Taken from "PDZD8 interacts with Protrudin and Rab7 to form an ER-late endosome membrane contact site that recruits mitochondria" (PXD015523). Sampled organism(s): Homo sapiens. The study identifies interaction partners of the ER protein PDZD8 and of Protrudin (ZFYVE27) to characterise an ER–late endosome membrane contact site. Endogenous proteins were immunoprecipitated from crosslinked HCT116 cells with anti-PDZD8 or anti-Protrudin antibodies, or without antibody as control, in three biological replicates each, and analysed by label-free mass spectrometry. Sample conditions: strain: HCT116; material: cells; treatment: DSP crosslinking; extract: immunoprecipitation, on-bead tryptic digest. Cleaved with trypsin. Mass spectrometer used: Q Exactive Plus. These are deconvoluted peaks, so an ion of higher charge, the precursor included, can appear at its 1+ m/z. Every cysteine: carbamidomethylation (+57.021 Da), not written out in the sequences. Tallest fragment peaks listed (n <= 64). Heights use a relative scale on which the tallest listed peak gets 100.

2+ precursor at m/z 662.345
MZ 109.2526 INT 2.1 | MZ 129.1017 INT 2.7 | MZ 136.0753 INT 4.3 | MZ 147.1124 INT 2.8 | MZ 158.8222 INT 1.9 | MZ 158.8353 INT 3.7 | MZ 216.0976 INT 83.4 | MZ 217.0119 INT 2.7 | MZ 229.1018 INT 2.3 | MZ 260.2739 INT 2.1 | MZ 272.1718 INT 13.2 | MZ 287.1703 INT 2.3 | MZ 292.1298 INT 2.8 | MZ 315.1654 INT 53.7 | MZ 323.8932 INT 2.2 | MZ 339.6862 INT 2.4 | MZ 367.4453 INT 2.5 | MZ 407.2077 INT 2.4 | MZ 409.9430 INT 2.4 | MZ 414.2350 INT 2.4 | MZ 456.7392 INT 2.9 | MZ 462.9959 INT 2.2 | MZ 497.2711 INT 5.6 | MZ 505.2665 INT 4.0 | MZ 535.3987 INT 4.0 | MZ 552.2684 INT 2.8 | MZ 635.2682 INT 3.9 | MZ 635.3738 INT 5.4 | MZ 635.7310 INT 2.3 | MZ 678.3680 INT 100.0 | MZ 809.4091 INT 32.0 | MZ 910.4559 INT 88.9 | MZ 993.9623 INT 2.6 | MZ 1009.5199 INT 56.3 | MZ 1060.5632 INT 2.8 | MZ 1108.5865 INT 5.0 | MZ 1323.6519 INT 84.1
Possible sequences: {"TNVVTMPTAHPR": "firm, 99%"}
Modifications: none
Chemical formula: C56H94N18O17S
Calculated mass: 1322.6765 Da
Cleavages seen: 6 of 11
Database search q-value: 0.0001
Observed mass: 1322.675 Da
Order not shown by the fragments: T1-N2, P7-H10, P11-R12
Peak assignments:
y2	272.1718
y6	678.3680
y6++	339.6862
y7	809.4091
y8	910.4559
y9	1009.5199
y9++	505.2665
y10	1108.5865
b2	216.0976
b3	315.1654
b4	414.2350
b5-H2O	497.2711
a3	287.1703
int(MP)	229.1018